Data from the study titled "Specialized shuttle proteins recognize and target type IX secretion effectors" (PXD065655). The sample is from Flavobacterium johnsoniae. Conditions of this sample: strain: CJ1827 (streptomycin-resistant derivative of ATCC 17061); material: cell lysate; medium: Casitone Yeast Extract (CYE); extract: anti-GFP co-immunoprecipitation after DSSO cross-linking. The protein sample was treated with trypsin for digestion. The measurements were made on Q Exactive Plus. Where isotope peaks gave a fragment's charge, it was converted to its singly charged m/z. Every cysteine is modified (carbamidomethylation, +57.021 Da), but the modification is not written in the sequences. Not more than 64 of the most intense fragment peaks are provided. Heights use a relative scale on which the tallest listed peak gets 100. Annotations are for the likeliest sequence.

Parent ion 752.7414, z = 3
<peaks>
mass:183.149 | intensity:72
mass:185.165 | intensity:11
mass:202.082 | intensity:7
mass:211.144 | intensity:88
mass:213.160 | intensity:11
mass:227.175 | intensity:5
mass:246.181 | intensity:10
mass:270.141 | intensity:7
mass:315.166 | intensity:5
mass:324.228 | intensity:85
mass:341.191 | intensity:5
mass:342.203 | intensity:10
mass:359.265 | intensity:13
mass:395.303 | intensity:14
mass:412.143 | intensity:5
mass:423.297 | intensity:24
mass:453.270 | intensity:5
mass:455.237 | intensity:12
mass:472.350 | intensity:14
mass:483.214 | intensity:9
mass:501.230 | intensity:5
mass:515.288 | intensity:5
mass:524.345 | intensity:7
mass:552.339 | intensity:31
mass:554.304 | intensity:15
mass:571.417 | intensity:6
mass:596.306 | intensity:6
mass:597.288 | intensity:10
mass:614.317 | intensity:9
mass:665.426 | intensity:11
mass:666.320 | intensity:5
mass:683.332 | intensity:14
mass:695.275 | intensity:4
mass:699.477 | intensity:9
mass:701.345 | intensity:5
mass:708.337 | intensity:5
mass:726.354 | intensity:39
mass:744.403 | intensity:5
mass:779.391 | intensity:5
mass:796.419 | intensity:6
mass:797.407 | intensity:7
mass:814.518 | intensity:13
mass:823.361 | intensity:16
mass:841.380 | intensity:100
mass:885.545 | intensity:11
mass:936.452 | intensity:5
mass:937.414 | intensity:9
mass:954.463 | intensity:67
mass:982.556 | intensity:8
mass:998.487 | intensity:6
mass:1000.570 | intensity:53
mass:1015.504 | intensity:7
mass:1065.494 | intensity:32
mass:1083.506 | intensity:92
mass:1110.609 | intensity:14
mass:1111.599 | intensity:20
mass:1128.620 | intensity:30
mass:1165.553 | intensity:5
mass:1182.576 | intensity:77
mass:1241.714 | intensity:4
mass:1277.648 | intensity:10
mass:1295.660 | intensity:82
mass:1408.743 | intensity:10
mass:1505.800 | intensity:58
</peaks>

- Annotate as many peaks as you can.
  - y2+, 246.18
- int ISN, 315.17
- y3+, 359.27
- y4+, 472.35
- b5-H2O+, 483.21
- b5+, 501.23
- y5+, 571.42
- b6-H2O+, 596.31
- b6-NH3+, 597.29
- b6+, 614.32
- b7-H2O+, 683.33
- y6+, 699.48
- b7+, 701.35
- b8-H2O+, 796.42
- b8-NH3+, 797.41
- y8+, 885.55
- y9-H2O+, 982.56
- b10-NH3+, 998.49
- y9+, 1000.57
- b10+, 1015.50
- y10-H2O+, 1110.61
- y10-NH3+, 1111.60
- y10+, 1128.62
- y11+, 1241.71

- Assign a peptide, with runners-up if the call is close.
  VGNTELSISNLQS(fo)ADQVLLVK
Reliability: 90%
Runners-up: none

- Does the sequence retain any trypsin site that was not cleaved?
  No, none.

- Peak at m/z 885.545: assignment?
  For m/z 885.545, the assignment is y8+: the last 8 residues (ADQVLLVK), charge 1+.

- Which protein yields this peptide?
  T9SS sorting signal type C domain-containing protein (SAMN05444388_1341, A0A1M5WDX0), residues 426 to 446.

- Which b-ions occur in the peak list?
  b5, b6, b7 and b10.